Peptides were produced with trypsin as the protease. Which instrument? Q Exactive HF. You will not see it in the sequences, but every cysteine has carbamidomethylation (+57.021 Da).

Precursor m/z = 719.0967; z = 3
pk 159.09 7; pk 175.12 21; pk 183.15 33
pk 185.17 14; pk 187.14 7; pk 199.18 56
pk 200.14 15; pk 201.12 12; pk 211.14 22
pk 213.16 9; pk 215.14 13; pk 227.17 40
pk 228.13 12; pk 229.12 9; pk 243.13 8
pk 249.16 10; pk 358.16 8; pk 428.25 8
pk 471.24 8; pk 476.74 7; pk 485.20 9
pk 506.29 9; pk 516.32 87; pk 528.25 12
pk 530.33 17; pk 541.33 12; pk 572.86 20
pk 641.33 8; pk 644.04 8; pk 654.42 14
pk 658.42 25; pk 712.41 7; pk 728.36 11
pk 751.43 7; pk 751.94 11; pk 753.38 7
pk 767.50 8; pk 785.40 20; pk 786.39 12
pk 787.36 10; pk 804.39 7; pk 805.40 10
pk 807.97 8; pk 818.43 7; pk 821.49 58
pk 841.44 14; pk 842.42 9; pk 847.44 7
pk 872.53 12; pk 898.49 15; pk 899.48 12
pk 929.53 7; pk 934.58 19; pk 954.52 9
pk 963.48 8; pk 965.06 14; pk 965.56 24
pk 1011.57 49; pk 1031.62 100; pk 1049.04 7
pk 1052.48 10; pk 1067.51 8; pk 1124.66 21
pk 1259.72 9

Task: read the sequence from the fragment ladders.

The uncharged mass of the precursor at m/z 719.0967 (3+) is 2154.268 Da.

y ions in order from the C-terminus, measured from water plus a proton (19.018):
y1 175.12: +156.10 = R
y(n) 530.33: +355.21 = an unresolved gap
y(n) 658.42: +128.09 = K
y(n) 821.49: +163.07 = Y
y(n) 934.58: +113.09 = L/I
y(n) 1031.62: +97.04 = P
y(n) 1259.72: +228.10 = perhaps D + L/I, or E + V, or M + P, or N + N (order unknown)
From the last y ion up to MH+: 895.56 = an unresolved gap

Reading from the N-terminal end, the b series starts at a proton (1.007):
b2 227.17: +226.16 = perhaps L/I + L/I
b(n) 541.33: +314.16 = perhaps K + W (order unknown)
b(n) 654.42: +113.09 = L/I
b(n) 767.50: +113.08 = L/I
b(n) 1011.57: +244.07 = perhaps D + E, or M(+15.99) + P (order unknown)
b(n) 1124.66: +113.09 = L/I

The complement of y 1259.72 lies 129.06 from b 767.50: E
The complement of y 1259.72 lies 115.01 from b 1011.57: D

Reading, N- to C-terminus: [gap 226.16][gap 314.16]LLEDLPLYK[gap 355.21]R (unresolved stretches are given as masses). L = Leu or Ile.

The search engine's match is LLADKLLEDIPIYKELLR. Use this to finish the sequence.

226.16: LL, 226.168 by calculation
314.16: ADK, 314.159 by calculation
355.21: ELL, 355.211 by calculation
The whole peptide comes to 2154.266 Da, against 2154.268 measured.

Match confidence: secure, 99%
Peak assignments:
175.12  y_1
530.33  y_4
658.42  y_5
821.49  y_6
934.58  y_7
1031.62  y_8
516.32  y_8^2
572.86  y_9^2
1259.72  y_10
751.43  y_12^2
807.97  y_13^2
929.53  y_15^2
965.06  y_16^2
227.17  b_2
541.33  b_5
654.42  b_6
767.50  b_7
1011.57  b_9
506.29  b_9^2
1124.66  b_10
199.18  a_2
183.15  int(IP-CO)
201.12  int(DI-CO)
211.14  int(IP)
215.14  int(LE-CO)
229.12  int(DI)
243.13  int(LE)
358.16  int(LED)
428.25  int(LADK)
471.24  int(LLED)
751.94  y_12^2 M+1
965.56  y_16^2 M+1